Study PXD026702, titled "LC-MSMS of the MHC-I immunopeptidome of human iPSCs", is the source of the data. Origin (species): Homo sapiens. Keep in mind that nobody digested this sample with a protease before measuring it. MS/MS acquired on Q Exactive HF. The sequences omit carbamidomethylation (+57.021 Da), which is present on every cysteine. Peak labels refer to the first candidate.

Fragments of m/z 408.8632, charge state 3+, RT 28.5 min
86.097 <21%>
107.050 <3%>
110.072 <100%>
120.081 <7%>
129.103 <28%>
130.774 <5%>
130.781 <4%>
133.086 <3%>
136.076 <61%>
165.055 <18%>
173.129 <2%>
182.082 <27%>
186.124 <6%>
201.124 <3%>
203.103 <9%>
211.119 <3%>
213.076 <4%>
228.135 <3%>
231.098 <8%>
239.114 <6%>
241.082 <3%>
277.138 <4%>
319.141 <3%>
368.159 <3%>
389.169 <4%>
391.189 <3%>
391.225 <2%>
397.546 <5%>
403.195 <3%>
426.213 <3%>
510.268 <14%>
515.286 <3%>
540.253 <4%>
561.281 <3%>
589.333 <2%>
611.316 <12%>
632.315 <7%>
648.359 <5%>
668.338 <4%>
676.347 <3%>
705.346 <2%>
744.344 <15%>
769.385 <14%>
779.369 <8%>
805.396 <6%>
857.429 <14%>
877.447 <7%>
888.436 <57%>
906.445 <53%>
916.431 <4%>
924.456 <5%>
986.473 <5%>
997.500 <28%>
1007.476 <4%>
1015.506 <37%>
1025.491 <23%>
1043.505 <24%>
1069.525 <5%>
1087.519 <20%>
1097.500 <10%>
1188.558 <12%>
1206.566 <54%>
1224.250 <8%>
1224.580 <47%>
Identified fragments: [(110.072, "immonium H"), (136.076, "immonium Y"), (888.436, "b8-H2O"), (906.445, "b8"), (1224.580, "parent"), (1015.506, "a9"), (182.082, "y1"), (1043.505, "b9"), (1025.491, "b9-H2O"), (86.097, "immonium L/I"), (1087.519, "y9"), (744.344, "y6"), (857.429, "y7"), (203.103, "int TE-CO"), (231.098, "int TE"), (239.114, "b2"), (986.473, "y8"), (368.159, "b3"), (211.119, "a2"), (426.213, "int PRGD"), (319.141, "y2")]
Proposed peptide: HTELPRGDHY 99%
Mods: none
Chemical formula: C53H77N17O17
Explained intensity: 62%
Cleavages seen: 6 of 9
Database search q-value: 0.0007
Protein match: Bone morphogenetic protein receptor type-2 (BMPR2, Q13873)
Location: 316-325